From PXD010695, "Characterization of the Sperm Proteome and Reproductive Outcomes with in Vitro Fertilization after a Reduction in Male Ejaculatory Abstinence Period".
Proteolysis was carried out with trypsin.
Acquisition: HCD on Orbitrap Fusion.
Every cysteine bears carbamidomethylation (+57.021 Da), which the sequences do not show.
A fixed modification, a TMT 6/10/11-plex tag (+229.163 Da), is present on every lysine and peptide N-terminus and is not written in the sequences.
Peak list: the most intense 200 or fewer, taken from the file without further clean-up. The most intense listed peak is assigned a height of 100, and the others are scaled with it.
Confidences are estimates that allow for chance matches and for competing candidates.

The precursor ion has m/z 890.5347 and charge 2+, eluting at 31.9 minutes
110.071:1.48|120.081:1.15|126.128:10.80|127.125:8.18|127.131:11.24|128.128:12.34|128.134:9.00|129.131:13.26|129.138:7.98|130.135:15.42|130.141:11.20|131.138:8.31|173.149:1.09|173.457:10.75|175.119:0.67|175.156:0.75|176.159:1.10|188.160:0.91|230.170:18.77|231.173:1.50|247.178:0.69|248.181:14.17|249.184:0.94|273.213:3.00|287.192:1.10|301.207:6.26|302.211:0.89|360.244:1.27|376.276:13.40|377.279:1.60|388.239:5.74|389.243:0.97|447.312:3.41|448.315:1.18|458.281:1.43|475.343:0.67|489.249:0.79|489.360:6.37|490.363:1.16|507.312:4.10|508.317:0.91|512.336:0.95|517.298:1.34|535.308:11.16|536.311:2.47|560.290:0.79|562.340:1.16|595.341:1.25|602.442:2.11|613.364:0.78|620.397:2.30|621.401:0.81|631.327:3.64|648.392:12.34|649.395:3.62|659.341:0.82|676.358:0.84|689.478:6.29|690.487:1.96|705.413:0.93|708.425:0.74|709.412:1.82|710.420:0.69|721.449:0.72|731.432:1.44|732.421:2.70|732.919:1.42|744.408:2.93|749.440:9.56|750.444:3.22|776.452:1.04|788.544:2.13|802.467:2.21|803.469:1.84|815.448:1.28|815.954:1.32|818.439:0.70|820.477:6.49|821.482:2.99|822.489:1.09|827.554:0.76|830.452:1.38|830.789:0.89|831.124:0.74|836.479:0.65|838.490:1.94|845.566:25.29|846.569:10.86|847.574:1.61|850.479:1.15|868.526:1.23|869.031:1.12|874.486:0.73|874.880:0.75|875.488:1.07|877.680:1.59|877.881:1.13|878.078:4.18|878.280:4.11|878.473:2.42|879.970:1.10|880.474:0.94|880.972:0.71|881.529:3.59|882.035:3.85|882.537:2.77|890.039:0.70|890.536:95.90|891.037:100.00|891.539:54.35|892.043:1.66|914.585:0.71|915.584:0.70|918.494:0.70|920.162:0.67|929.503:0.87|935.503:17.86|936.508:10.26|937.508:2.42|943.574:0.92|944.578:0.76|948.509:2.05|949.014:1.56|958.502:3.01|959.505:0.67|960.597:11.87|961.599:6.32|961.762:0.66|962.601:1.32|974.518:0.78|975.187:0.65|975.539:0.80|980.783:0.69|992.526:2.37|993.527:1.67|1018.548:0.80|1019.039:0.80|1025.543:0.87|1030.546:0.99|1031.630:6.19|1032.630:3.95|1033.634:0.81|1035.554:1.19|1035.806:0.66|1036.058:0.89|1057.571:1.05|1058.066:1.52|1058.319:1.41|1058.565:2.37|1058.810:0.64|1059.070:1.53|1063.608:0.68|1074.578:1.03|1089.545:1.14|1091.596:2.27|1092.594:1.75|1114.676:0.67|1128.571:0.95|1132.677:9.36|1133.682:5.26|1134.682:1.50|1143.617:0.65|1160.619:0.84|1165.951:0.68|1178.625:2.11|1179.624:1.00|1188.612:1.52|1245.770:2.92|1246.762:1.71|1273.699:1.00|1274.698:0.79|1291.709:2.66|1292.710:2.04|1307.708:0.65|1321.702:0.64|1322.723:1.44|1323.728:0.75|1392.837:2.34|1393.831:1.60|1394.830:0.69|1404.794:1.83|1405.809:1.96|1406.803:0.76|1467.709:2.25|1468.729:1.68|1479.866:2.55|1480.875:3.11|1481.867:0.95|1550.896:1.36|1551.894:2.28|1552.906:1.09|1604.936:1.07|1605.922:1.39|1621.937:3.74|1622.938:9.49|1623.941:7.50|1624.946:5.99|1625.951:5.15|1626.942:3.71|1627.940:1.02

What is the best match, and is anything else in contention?
ASFITAN(deam)GVSLLK, 99%

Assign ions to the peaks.
376.276 is y1; 489.360 is y2; 602.442 is y3; 689.478 is y4; 788.544 is y5; 845.566 is y6; 960.597 is y7; 1031.630 is y8; 1132.677 is y9; 1245.770 is y10; 1392.837 is y11; 1479.866 is y12; 301.207 is b1; 388.239 is b2; 535.308 is b3; 648.392 is b4; 749.440 is b5; 820.477 is b6; 935.503 is b7; 992.526 is b8; 1091.596 is b9; 1178.625 is b10; 1291.709 is b11; 1404.794 is b12; 827.554 is y6-H2O; 943.574 is y7-NH3; 1114.676 is y9-H2O; 517.298 is b3-H2O; 731.432 is b5-H2O; 802.467 is b6-H2O; 974.518 is b8-H2O; 1160.619 is b10-H2O; 1273.699 is b11-H2O; 273.213 is a1; 360.244 is a2; 507.312 is a3; 620.397 is a4; 721.449 is a5; 881.529 is precursor-H2O^2+; 890.536 is precursor^2+; 120.081 is Imm-F; 230.170 is cleaved tag; 126.128 is tag reporter; 127.125 is tag reporter; 127.131 is tag reporter; 128.128 is tag reporter; 128.134 is tag reporter; 129.131 is tag reporter; 129.138 is tag reporter; 130.135 is tag reporter; 130.141 is tag reporter; 131.138 is tag reporter; 231.173 is cleaved tag isotope; 302.211 is b1 isotope; 377.279 is y1 isotope; 389.243 is b2 isotope; 490.363 is y2 isotope; 508.317 is a3 isotope; 536.311 is b3 isotope; 621.401 is a4 isotope; 649.395 is b4 isotope; 690.487 is y4 isotope; 750.444 is b5 isotope; 803.469 is b6-H2O isotope; 821.482 is b6 isotope; 822.489 is b6 2nd isotope; 846.569 is y6 isotope; 847.574 is y6 2nd isotope; 882.035 is precursor-H2O^2+ isotope; 882.537 is precursor-H2O^2+ 2nd isotope; 891.037 is precursor^2+ isotope; 891.539 is precursor^2+ 2nd isotope; 892.043 is precursor^2+ 3rd isotope; 936.508 is b7 isotope; 937.508 is b7 2nd isotope; 944.578 is y7-NH3 isotope; 961.599 is y7 isotope; 962.601 is y7 2nd isotope; 993.527 is b8 isotope; 1032.630 is y8 isotope; 1033.634 is y8 2nd isotope; 1092.594 is b9 isotope; 1133.682 is y9 isotope; 1134.682 is y9 2nd isotope; 1179.624 is b10 isotope; 1274.698 is b11-H2O isotope; 1292.710 is b11 isotope; 1393.831 is y11 isotope; 1394.830 is y11 2nd isotope; 1405.809 is b12 isotope; 1406.803 is b12 2nd isotope; 1480.875 is y12 isotope; 1481.867 is y12 2nd isotope

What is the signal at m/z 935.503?
Assignment for m/z 935.503: b7, i.e. the first 7 residues (ASFITAN), charge 1+.

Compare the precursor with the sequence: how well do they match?
Theoretical m/z 890.5347; mass error 0.0 ppm.